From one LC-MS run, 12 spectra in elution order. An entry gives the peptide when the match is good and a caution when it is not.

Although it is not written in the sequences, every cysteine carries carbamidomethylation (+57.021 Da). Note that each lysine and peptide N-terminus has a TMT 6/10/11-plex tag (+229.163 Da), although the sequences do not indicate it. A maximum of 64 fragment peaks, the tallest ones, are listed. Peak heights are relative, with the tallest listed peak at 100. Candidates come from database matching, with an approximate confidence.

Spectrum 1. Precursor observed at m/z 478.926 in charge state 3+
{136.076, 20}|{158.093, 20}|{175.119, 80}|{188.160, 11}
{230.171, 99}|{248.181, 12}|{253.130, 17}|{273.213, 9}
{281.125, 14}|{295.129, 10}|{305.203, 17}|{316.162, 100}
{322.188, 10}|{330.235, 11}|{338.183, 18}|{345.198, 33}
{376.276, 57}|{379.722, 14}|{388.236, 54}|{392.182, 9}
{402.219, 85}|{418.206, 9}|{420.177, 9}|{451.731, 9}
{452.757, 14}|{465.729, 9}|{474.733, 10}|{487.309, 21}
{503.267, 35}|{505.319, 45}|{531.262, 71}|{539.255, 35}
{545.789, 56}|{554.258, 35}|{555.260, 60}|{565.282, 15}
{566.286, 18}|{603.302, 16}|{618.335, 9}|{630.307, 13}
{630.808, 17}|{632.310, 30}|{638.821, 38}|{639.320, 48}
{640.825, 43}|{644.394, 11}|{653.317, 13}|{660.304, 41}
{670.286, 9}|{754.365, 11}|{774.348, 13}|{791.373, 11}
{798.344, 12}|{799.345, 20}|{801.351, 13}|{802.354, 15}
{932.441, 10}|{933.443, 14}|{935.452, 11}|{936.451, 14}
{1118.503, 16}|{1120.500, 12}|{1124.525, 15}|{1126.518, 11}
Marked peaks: tag ion 230.171; b1 345.198; y1 376.276; y4-NH3^2 379.722; y4^2 388.236; b2 402.219; y5^2 452.757; b6^2 465.729; y2-H2O 487.309; a3 503.267; y2 505.319; b3 531.262; y7^2 545.789; a4 632.310; y3-NH3 644.394; b4 660.304; b5 774.348
Top candidate: DGEENREK [confident]
Protein match: A-kinase anchor protein 12 (Akap12, Q9WTQ5); Protein positions: 255-262; Observed mass: 1433.756 Da; Stretches of unproven order: none

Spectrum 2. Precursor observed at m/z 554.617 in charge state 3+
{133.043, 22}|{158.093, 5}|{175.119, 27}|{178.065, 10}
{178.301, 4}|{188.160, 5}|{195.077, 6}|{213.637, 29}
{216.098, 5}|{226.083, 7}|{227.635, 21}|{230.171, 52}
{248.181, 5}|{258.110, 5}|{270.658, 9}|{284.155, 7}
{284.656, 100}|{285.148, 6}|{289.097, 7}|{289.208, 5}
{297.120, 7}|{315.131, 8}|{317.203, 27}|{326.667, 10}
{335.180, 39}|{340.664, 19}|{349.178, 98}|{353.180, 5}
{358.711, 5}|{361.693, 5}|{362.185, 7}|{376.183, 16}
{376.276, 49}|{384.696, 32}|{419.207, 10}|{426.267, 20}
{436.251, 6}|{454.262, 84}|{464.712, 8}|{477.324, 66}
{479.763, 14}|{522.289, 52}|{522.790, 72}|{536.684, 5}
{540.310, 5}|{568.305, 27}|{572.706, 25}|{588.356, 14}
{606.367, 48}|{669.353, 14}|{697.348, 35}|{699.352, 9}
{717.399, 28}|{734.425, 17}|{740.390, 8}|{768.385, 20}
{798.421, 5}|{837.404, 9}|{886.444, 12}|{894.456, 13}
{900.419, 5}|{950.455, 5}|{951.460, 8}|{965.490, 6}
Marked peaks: imm C(cam) 133.043; b2^2 227.635; tag ion 230.171; int. QE 258.110; b3^2 284.656; int. CQ 289.097; a1 289.208; int. NEA-H2O 297.120; int. NEA 315.131; b1 317.203; b4-NH3^2 340.664; b4^2 349.178; y4-H2O^2 358.711; b5-NH3^2 376.183; y1 376.276; b5^2 384.696; a2 426.267; b2-H2O 436.251; b2 454.262; b6^2 464.712; y2 477.324; a3 540.310; b3 568.305; y3-H2O 588.356; y3 606.367; a4 669.353; b4 697.348; y4-NH3 717.399; y4 734.425; a5 740.390; b5 768.385; y5 894.456; y6 965.490
Top candidate: SHNEACQETK [confident]
Protein match: Inner nuclear membrane protein Man1 (Lemd3, Q9WU40); Protein positions: 689-698; Observed mass: 1660.829 Da; Stretches of unproven order: none

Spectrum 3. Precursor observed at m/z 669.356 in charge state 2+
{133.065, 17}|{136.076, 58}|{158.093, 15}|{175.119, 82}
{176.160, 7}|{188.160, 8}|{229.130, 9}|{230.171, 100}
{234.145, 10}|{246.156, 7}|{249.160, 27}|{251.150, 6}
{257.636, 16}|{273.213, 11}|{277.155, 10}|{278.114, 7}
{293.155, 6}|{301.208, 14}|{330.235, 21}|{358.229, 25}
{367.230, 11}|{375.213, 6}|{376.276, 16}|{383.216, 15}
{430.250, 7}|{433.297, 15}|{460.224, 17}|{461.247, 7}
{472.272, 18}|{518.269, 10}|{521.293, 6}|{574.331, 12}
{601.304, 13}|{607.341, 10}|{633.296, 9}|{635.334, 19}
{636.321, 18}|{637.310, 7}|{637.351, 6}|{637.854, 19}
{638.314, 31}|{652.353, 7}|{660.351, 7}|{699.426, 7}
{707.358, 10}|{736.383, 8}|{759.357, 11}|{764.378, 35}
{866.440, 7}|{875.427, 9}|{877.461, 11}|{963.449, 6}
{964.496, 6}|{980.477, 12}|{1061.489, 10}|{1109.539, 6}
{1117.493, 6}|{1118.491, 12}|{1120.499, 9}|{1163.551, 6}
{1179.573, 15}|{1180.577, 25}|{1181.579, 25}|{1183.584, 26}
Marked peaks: imm Y 136.076; y1-NH3 158.093; y1 175.119; y2-NH3 229.130; tag ion 230.171; y2 246.156; a1 330.235; b1 358.229; y4 461.247; b2 472.272; y5 574.331; a3 607.341; b3 635.334; parent-H2O^2 660.351; a4 736.383; b4 764.378; y7 866.440; b5 877.461; y8-NH3 963.449; b6 964.496; y8 980.477
Top candidate: QNYELSQAR [confident]
Protein match: Liprin-alpha 4 (Ppfia4, B8QI36); Protein positions: 238-246; Observed mass: 1336.697 Da; Stretches of unproven order: none

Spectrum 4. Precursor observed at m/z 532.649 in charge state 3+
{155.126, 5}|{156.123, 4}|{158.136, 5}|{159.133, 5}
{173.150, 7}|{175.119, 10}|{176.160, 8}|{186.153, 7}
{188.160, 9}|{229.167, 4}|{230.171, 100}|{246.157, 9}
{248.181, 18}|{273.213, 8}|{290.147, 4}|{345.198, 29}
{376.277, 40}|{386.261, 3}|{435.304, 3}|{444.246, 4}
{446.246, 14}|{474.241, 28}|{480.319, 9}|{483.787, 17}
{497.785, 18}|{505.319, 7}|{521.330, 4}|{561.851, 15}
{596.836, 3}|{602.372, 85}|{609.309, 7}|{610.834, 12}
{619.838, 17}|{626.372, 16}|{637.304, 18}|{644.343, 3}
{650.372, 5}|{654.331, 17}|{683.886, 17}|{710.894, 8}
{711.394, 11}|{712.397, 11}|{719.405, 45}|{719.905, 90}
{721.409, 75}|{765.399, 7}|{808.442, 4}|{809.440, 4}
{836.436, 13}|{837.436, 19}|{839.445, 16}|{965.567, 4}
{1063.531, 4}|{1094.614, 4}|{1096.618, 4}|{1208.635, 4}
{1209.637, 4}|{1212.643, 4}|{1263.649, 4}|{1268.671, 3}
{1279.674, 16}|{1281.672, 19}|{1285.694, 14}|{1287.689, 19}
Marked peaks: tag ion 230.171; b1 345.198; y1 376.277; a2 446.246; b2 474.241; y4^2 480.319; b4^2 497.785; y2 505.319; y5^2 561.851; y3 602.372; a3 609.309; b6^2 610.834; y6^2 626.372; b3 637.304; int. EYK 650.372
Top candidate: DEYKPEK [confident]
Protein match: PH and SEC7 domain-containing protein 3 (Psd3, Q2PFD7); Protein positions: 818-824; Observed mass: 1594.925 Da; Stretches of unproven order: none

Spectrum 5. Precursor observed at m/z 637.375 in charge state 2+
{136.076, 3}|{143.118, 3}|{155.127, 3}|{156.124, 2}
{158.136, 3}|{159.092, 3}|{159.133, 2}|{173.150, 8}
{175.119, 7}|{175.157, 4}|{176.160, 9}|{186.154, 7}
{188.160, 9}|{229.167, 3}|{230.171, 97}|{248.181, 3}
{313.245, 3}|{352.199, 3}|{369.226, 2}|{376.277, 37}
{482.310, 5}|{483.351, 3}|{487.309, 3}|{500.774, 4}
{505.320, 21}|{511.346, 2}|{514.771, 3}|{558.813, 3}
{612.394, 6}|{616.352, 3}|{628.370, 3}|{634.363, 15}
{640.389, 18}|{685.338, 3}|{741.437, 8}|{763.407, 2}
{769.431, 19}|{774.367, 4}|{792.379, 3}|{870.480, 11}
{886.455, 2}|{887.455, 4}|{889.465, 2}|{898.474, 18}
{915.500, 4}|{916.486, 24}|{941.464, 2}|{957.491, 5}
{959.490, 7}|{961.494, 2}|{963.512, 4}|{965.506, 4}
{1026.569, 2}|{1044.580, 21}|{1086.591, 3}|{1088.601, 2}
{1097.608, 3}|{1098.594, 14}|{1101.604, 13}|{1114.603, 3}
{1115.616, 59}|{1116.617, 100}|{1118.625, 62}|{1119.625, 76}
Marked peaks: tag ion 230.171; y1 376.277; a3 483.351; y2-H2O 487.309; y2 505.320; b3 511.346; a4 612.394; y3-H2O 616.352; parent-H2O^2 628.370; y3 634.363; b4 640.389; a5 741.437; y4 763.407; b5 769.431; a6 870.480; b6 898.474
Top candidate: PIAEEEK [possible]; or PLAEEEK [possible]
Observed mass: 1272.735 Da

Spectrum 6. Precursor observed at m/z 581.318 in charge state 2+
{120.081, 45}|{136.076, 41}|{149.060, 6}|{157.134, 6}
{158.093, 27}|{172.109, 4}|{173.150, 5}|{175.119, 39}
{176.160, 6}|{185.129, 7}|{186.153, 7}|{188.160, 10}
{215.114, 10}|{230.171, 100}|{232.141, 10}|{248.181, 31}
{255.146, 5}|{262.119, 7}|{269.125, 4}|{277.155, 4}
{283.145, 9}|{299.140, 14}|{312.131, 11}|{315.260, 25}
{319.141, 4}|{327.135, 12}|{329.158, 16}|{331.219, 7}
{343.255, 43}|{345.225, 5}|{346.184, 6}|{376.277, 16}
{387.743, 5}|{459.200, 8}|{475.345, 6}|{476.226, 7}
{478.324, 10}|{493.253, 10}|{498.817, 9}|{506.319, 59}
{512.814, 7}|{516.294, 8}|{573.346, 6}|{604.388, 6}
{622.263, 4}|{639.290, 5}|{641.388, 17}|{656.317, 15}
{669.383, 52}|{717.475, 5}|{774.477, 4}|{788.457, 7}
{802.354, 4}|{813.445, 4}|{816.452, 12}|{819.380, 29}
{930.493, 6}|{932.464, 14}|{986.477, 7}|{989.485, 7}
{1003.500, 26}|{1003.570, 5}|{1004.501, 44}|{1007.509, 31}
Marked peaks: imm F 120.081; imm Y 136.076; y1-NH3 158.093; y1 175.119; y2-NH3 215.114; tag ion 230.171; y2 232.141; int. FN 262.119; int. YY-CO 299.140; a1 315.260; int. FNG 319.141; int. YY 327.135; y3-NH3 329.158; b1 343.255; y3 346.184; y4-NH3 476.226; a2 478.324; y4 493.253; b2 506.319; y5-NH3 639.290; a3 641.388; y5 656.317; b3 669.383; a4 788.457; y6-NH3 802.354; b4 816.452; y6 819.380; b5 930.493
Top candidate: LYYFNGR [confident]
Protein match: Glutathione S-transferase A4 (Gsta4, P24472); Protein positions: 7-13; Observed mass: 1160.621 Da; Stretches of unproven order: none

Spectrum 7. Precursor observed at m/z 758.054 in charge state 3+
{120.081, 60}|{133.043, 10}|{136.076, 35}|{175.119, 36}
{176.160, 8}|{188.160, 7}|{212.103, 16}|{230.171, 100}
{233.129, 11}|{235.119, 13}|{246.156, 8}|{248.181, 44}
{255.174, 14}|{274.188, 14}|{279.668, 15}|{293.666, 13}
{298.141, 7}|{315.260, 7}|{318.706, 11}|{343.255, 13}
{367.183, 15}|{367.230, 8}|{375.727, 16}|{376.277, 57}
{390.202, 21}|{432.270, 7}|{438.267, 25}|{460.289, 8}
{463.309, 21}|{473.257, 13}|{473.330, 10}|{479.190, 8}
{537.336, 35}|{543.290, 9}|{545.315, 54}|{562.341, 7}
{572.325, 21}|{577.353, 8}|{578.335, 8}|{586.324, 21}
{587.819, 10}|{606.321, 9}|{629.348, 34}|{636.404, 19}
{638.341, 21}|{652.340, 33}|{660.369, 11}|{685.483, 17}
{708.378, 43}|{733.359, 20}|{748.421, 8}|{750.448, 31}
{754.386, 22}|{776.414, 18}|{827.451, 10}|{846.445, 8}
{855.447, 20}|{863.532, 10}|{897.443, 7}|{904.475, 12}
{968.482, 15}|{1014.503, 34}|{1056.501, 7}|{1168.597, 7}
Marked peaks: imm F 120.081; imm Y 136.076; y1 175.119; tag ion 230.171; y2 246.156; b3 473.257; b4 572.325; y6 606.321; b5 629.348; a6 748.421; b6 776.414; y8 897.443; b7 904.475; y9 968.482; y11 1168.597
Top candidate: GDAVGFQEASLAQYSATTAR [confident]
Protein match: Protein bassoon (Bsn, O88737); Protein positions: 2082-2101; Observed mass: 2271.140 Da; Stretches of unproven order: G1-A3, E8-A9, S10-L11, Q13-Y14, S15-T18
Probably co-isolated: HAVVNLINYQDDAELATR, charge 3, m/z 757.74; its peaks: b2 438.267; y4 460.289; b3 537.336; b4 636.404; y6 660.369; b5 750.448; b6 863.532

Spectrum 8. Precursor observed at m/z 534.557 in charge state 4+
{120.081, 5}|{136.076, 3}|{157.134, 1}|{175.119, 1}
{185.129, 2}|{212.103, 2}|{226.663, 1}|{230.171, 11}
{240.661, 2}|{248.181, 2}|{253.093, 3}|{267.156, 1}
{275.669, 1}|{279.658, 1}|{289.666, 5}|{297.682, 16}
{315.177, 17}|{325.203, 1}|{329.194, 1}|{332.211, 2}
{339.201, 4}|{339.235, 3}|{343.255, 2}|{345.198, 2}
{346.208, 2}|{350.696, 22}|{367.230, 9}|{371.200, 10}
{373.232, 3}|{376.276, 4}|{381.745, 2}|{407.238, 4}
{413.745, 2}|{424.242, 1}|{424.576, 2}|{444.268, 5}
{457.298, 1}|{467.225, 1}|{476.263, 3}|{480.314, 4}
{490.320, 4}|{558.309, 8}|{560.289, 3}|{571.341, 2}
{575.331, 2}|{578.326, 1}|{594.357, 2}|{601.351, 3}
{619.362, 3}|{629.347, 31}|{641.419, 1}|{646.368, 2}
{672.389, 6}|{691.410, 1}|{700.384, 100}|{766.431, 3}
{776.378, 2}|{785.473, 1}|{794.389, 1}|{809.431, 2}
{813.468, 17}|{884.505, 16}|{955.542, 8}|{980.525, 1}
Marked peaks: imm F 120.081; tag ion 230.171; b3^2 289.666; a1 339.235; b4^2 346.208; b1 367.230; y1 376.276; b9^3 424.242; b9^3+i 424.576; b6-H2O^2 444.268; y2 490.320; b3 578.326; y3-H2O 601.351; y3 619.362; b4 691.410; y4 766.431; y6 980.525
Top candidate: HPNIITLHDVFENK [probable]
Protein match: Death-associated protein kinase 3 (Dapk3, O54784); Protein positions: 73-86; Observed mass: 2134.199 Da; Stretches of unproven order: P2-N3, I5-H8

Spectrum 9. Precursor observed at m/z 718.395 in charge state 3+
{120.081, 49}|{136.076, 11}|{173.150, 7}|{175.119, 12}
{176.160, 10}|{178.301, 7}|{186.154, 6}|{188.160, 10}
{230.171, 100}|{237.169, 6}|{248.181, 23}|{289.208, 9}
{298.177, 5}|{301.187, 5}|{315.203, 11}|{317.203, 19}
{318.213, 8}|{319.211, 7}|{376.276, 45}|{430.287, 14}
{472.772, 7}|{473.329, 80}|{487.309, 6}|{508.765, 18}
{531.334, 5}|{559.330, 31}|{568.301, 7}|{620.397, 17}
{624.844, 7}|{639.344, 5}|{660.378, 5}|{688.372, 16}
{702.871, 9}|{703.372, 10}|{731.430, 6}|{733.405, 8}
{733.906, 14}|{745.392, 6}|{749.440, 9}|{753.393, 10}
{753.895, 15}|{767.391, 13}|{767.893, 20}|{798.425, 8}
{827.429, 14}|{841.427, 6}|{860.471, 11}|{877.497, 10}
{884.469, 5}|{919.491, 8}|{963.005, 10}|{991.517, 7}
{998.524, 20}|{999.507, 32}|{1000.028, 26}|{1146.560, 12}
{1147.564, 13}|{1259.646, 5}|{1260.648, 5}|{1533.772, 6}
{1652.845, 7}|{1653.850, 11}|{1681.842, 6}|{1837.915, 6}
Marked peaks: imm F 120.081; tag ion 230.171; y2^2 237.169; a1 289.208; b1 317.203; y1 376.276; b2 430.287; y2 473.329; b7^2 508.765; a3 531.334; b3 559.330; y3 620.397; a4 660.378; b4 688.372; b10^2 702.871; b10^2+i 703.372; y4-H2O 731.430; y10^2 733.405; b5 745.392; y4 749.440; b11^2 767.391; b11^2+i 767.893; y5-NH3 860.471; y5 877.497; b6-NH3 884.469; b8-NH3 1146.560; b8-NH3+i 1147.564; b9-NH3 1259.646; b9-NH3+i 1260.648; b11 1533.772
Top candidate: SLEEGRDFIQEFPK [confident]
Protein match: Cytosolic Fe-S cluster assembly factor NUBP2 (Nubp2, Q9R061); Protein positions: 239-252; Observed mass: 2152.163 Da; Stretches of unproven order: R6-D7, F8-I9

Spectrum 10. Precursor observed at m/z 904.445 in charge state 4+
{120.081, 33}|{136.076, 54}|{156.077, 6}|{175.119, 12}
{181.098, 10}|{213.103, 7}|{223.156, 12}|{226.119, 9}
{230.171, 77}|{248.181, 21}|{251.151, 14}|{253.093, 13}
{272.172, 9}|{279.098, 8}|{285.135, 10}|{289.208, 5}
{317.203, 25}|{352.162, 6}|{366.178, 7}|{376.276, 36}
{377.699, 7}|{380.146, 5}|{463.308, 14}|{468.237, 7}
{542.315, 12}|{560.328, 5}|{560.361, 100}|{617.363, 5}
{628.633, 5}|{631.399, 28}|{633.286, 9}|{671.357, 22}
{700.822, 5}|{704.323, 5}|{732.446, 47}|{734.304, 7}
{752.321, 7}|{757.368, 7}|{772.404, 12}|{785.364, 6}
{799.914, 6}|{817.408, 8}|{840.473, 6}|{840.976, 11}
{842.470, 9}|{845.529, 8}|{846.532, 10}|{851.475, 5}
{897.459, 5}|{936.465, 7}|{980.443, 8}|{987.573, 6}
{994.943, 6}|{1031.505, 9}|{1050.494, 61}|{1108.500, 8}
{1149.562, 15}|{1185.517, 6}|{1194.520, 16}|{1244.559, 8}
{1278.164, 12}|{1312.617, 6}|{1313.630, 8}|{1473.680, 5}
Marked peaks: imm F 120.081; imm Y 136.076; y2-H2O^2 223.156; int. PQ 226.119; tag ion 230.171; int. HL 251.151; int. DH 253.093; y3-NH3^2 272.172; int. YD 279.098; int. FH 285.135; a1 289.208; b1 317.203; int. VDH 352.162; int. DHL 366.178; y1 376.276; int. TYD 380.146; y2 463.308; b3 542.315; y3 560.361; y4 631.399; b4 671.357; y5 732.446; int. PQETYD 734.304; b5 772.404; y6 845.529; b7 1050.494; b8 1149.562; b18-NH3^2 1185.517; b9 1312.617; b9+i 1313.630
Top candidate: SPQETYDVYCYVDHLDGDVFHITAPSK [confident]
Protein match: Versican core protein (Vcan, Q62059); Protein positions: 234-260; Observed mass: 3613.751 Da; Stretches of unproven order: P2-Q3, Y6-D7, C10-H21

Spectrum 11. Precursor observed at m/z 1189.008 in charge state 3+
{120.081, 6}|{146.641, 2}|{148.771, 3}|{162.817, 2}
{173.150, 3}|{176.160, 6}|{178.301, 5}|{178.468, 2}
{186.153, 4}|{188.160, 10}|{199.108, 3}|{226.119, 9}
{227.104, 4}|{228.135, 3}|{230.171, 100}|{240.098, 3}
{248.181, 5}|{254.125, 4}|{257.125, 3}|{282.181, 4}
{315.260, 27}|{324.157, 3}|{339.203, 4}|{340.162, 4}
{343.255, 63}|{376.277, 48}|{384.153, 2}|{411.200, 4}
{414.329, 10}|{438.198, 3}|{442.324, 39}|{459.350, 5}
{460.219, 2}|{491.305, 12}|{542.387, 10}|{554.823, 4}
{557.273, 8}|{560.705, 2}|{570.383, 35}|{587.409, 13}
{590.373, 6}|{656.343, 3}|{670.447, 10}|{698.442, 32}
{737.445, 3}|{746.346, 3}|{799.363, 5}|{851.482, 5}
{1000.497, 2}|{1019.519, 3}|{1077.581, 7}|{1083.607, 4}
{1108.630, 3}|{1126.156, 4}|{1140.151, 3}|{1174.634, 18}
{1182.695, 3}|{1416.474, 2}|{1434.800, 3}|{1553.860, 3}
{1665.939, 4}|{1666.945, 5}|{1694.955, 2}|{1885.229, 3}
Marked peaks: imm F 120.081; int. PE-CO 199.108; int. QP 226.119; int. PE 227.104; int. VQ 228.135; tag ion 230.171; int. QQ 257.125; int. PAL 282.181; a1 315.260; int. PPE 324.157; int. PALG 339.203; int. PQN 340.162; b1 343.255; y1 376.277; int. PQNA 411.200; a2 414.329; int. PPEN 438.198; b2 442.324; y2 491.305; a3 542.387; b3 570.383; y3 590.373; a4 670.447; b4 698.442; y4 737.445; y5 851.482; y7 1077.581; b8 1108.630; y18-H2O^2 1126.156; y8 1174.634
Top candidate: LVQQPQNASTFINRPALGILPPENFVDK [probable]
Protein match: 4-aminobutyrate aminotransferase, mitochondrial (Abat, P61922); Protein positions: 115-142; Observed mass: 3564.002 Da; Stretches of unproven order: P5-A8, S9-L20, P22-E23

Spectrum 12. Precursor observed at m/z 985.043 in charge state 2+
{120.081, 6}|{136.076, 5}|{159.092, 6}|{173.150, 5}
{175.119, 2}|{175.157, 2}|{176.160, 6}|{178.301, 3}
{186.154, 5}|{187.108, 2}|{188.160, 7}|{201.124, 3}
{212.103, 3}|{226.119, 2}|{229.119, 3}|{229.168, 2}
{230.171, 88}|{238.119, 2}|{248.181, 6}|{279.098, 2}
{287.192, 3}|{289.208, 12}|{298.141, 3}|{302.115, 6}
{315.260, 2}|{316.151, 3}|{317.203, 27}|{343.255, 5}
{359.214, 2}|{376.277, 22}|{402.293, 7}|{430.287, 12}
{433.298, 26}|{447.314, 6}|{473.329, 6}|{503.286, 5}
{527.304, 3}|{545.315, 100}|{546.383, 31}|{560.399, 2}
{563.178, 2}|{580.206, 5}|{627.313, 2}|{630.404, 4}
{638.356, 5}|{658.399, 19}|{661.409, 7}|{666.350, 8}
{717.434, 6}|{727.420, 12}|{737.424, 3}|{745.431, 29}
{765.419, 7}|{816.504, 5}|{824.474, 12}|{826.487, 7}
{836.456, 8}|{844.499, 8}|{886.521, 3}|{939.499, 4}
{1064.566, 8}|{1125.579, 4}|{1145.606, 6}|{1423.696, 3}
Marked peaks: imm Y 136.076; imm W 159.092; int. SV 187.108; int. IS 201.124; int. LD 229.119; tag ion 230.171; int. DY 279.098; a1 289.208; int. DIS-H2O 298.141; int. WD 302.115; int. DIS 316.151; b1 317.203; y1 376.277; a2 402.293; b2 430.287; y2 433.298; b3-H2O 527.304; b3 545.315; y3 546.383; int. WDYD 580.206; a4 630.404; b4 658.399; y4 661.409; a5 717.434; b5-H2O 727.420; b5 745.431; a6 816.504; y5 824.474; b6-H2O 826.487; b6 844.499; y6 939.499; y7 1125.579; b8 1145.606; b10 1423.696
Top candidate: SLDISVWDYDIGK [confident]
Protein match: Rabphilin-3A (Rph3a, P47708); Protein positions: 621-633; Observed mass: 1968.071 Da; Stretches of unproven order: none

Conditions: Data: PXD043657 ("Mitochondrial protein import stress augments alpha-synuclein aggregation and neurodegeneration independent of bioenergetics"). The sample is from Mus musculus. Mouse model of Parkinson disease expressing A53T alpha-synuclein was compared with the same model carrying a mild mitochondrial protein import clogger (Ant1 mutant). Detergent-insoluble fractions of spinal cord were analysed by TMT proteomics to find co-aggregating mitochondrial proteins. Conditions of this sample: material: spinal cord, Triton X-100 insoluble fraction; extract: 0.5% Triton X-100 insoluble fraction. Peptides were produced with trypsin as the protease. The instrument used was Orbitrap Fusion Lumos.